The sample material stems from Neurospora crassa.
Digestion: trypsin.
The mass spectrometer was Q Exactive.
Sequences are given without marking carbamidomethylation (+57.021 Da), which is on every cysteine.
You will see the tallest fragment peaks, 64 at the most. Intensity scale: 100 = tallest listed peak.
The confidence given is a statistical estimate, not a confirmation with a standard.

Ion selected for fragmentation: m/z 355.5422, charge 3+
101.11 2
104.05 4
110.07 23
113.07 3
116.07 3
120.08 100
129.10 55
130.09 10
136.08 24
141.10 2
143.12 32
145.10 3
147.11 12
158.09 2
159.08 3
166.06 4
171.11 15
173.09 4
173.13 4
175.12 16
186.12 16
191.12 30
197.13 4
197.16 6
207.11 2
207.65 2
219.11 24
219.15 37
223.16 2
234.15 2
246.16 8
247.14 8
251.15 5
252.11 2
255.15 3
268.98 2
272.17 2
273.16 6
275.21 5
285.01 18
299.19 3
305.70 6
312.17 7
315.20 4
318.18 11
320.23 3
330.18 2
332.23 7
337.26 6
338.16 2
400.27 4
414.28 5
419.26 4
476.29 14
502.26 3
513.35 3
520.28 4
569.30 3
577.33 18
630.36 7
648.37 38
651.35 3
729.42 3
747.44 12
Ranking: {"VAFVATGSGKK": "99%"}
Mods: none | Formula: C48H81N13O14 | Calculated monoisotopic mass: 1063.6026 Da | Precursor error: +2.0 ppm | Neutral mass: 1063.605 Da | Order taken from the database: V1-A2
Interpreted peaks: 101.11 [imm K], 120.08 [imm F], 129.10 [y1-H2O], 130.09 [y1-NH3], 143.12 [a2], 145.10 [int AT-CO], 147.11 [y1], 159.08 [int TG], 171.11 [b2], 173.09 [int AT], 186.12 [int GK], 191.12 [int AF-CO], 219.11 [int AF], 219.15 [int FV-CO], 247.14 [int FV], 255.15 [int SGK-H2O], 273.16 [int SGK], 275.21 [y2], 315.20 [y3-NH3], 318.18 [b3], 330.18 [int GSGK], 332.23 [y3], 419.26 [y4], 476.29 [y5], 577.33 [y6], 630.36 [y7-H2O], 648.37 [y7], 729.42 [y8-H2O], 747.44 [y8]